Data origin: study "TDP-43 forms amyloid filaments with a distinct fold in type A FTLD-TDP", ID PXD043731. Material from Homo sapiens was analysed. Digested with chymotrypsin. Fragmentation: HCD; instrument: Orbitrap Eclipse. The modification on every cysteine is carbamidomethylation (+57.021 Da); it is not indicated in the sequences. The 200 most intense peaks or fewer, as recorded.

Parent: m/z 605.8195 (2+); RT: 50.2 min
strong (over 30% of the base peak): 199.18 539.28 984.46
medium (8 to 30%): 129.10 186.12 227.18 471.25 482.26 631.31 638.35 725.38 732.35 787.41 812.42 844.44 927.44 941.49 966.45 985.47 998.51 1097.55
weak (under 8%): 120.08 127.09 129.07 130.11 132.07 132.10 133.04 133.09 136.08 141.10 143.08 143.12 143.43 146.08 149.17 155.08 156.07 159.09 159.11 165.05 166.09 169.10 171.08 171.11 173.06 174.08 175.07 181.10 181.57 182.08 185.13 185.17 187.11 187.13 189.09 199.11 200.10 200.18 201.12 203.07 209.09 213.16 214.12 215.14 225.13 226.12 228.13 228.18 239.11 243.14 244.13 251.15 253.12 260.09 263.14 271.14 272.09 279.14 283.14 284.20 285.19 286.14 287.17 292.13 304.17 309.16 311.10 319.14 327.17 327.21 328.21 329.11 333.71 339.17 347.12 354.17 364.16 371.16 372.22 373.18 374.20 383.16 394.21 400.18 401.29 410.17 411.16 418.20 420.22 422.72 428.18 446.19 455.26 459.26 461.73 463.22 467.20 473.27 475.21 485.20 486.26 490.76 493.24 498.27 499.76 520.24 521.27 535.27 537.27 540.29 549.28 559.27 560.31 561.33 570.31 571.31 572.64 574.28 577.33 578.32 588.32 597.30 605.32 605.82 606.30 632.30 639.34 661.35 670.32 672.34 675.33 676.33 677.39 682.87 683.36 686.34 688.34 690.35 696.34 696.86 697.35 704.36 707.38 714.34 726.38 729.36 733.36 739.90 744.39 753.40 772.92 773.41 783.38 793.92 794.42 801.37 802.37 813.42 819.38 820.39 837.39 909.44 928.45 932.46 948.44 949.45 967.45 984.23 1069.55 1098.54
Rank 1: IIGN(+0.98)SSVGKTSF
Confidence: leaning, 65%
Lower-ranked matches: LIGN(+0.98)SSVGKTSF [doubtful, 30%]
Mass alone cannot separate the I and L versions.
Measured neutral mass: 1209.624 Da
Peaks accounted for for the leading candidate: 199.18 is a2; 984.46 is y10; 539.28 is y5; 985.47 is y10 isotope; 227.18 is b2; 471.25 is b10-NH3++; 812.42 is y8; 186.12 is int(GK); 941.49 is b10-NH3; 725.38 is y7; 927.44 is y9; 482.26 is y4; 1097.55 is y11; 638.35 is y6; 966.45 is y10-H2O; 200.18 is a2 isotope; 540.29 is y5 isotope; 813.42 is y8 isotope; 285.19 is int(VGK); 189.09 is int(TS); 166.09 is y1; 1098.54 is y11 isotope; 726.38 is y7 isotope; 253.12 is y2; 171.11 is int(IG); 260.09 is int(GN(+0.98)S); 120.08 is imm. F; 287.17 is int(GKT); 284.20 is b3; 928.45 is y9 isotope; 143.12 is int(IG-CO); 967.45 is y10-H2O isotope; 354.17 is y3; 374.20 is int(GKTS); 549.28 is y11++; 175.07 is int(SS); 521.27 is y5-H2O; 228.18 is b2 isotope; 169.10 is int(SV-H2O); 226.12 is int(SVG-H2O); 171.08 is int(TS-H2O); 347.12 is int(GN(+0.98)SS); 286.14 is int(IGN(+0.98)); 372.22 is int(SVGK); 187.13 is int(GK) isotope; 707.38 is y7-H2O; 187.11 is int(SV); 605.82 is p++; 173.06 is int(GN(+0.98)); 486.26 is b5; 159.11 is int(SV-CO); 244.13 is int(SVG); 203.07 is int(N(+0.98)S)